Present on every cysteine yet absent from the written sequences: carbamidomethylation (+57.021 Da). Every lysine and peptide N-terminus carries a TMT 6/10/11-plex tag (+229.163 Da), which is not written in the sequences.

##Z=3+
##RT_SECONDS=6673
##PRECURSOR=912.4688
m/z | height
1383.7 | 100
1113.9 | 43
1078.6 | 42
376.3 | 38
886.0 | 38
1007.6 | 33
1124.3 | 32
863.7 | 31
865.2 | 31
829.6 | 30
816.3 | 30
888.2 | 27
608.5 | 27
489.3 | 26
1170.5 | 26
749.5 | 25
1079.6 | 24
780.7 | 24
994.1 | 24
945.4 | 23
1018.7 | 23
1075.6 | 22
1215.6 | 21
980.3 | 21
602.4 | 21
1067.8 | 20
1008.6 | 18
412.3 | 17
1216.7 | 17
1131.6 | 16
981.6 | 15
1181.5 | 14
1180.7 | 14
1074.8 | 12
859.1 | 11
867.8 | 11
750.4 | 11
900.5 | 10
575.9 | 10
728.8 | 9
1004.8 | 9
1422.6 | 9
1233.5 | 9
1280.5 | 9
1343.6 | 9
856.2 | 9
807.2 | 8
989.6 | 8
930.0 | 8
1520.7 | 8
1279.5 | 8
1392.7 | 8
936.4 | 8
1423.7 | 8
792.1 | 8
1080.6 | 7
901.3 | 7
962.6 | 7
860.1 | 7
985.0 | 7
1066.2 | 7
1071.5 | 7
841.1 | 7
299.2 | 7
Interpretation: S[Phospho]LPEEDVAEIQHAEEFLIK
Match confidence: very strong
Precursor error: -1.0 ppm; Matched intensity: 63%; Bonds covered: 14 of 18; Protein: H/ACA ribonucleoprotein complex subunit DKC1 (DKC1, O60832); Protein positions: 21-39; Organism: Homo sapiens
What each peak is:
1113.9 → y_17^2
1078.6 → y_7
376.3 → y_1
1007.6 → y_6
1124.3 → b_17^2
865.2 → b_13^2 or b_5
816.3 → b_13-H3PO4^2
608.5 → y_8^2
489.3 → y_2
1170.5 → y_18^2
749.5 → y_4
780.7 → b_12-H3PO4^2 or y_18^3
994.1 → b_15^2
945.4 → b_15-H3PO4^2
1018.7 → b_16-H3PO4^2
1215.6 → y_8
980.3 → b_6
602.4 → y_3
1067.8 → b_16^2
1008.6 → y_6 M+1
412.3 → b_2-H3PO4
1216.7 → y_8 M+1
1131.6 → b_18-H3PO4^2
981.6 → b_7-H3PO4
1181.5 → b_9-H3PO4
1180.7 → b_18^2
750.4 → y_4 M+1
575.9 → b_8^2
728.8 → y_10^2
1422.6 → b_11-H3PO4
1343.6 → y_9
989.6 → y_6-H2O
1520.7 → b_11
1279.5 → b_9
1392.7 → b_10
936.4 → y_14^2
1423.7 → b_11-H3PO4 M+1
985.0 → b_15-H2O^2

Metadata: The material is from Homo sapiens. Sample details: strain: HEK293T; material: cells; extract: phosphopeptide enrichment (Fe-NTA); fraction: 4. Digestion of the proteins employed trypsin. Spectra were acquired by CID fragmentation; the instrument was Orbitrap Fusion Lumos. The fragment scans are low resolution (about ±0.5 m/z).